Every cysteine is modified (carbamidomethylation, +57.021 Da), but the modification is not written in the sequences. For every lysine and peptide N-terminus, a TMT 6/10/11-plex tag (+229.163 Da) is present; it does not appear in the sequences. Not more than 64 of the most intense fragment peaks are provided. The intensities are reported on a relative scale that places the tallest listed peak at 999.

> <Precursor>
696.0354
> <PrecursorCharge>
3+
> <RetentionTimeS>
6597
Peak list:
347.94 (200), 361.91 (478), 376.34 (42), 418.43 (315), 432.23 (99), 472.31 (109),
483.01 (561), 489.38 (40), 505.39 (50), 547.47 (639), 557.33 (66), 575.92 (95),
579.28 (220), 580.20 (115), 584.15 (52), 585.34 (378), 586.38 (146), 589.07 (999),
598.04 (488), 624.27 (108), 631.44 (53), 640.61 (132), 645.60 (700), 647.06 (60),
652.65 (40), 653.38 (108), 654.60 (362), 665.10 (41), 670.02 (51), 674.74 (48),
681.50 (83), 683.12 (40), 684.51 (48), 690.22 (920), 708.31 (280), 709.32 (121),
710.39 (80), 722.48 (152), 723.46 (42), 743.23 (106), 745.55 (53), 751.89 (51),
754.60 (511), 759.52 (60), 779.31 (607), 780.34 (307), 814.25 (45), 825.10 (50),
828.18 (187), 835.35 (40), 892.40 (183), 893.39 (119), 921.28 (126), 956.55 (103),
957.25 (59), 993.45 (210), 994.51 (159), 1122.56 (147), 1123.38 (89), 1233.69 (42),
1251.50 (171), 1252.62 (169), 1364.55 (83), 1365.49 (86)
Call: GANLHLEETLAEFWAR (confident)
Mass error: -0.1 ppm
Intensity explained: 63%
Source protein: Glypican-1 (Gpc1, Q9QZF2)
Residues: 154-169
Protein's organism: Mus musculus
Neutral mass: 2085.084 Da
Peak identities:
547.47	b8^2
779.31	y6
483.01	b7^2
754.60	b12^2
598.04	b9^2
361.91	b5^2
585.34	b4
654.60	b10^2
418.43	b6^2
780.34	y6+i
708.31	y5
579.28	y4
993.45	y8
828.18	b13^2
892.40	y7
1251.50	y10
1252.62	y10+i
994.51	y8+i
722.48	b5
1122.56	y9
586.38	b4+i
921.28	b14^2
709.32	y5+i
893.39	y7+i
472.31	b3
956.55	b15^2
432.23	y3
1123.38	y9+i
1365.49	y11+i
1364.55	y11
557.33	a4
745.55	b12-H2O^2
723.46	b5+i
835.35	b6

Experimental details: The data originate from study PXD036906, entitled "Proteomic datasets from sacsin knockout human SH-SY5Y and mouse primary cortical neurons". organism=Mus musculus. The peptides result from digestion with trypsin. The experiment used CID for fragmentation. Fragment masses are of low resolution, good to about 0.5 m/z.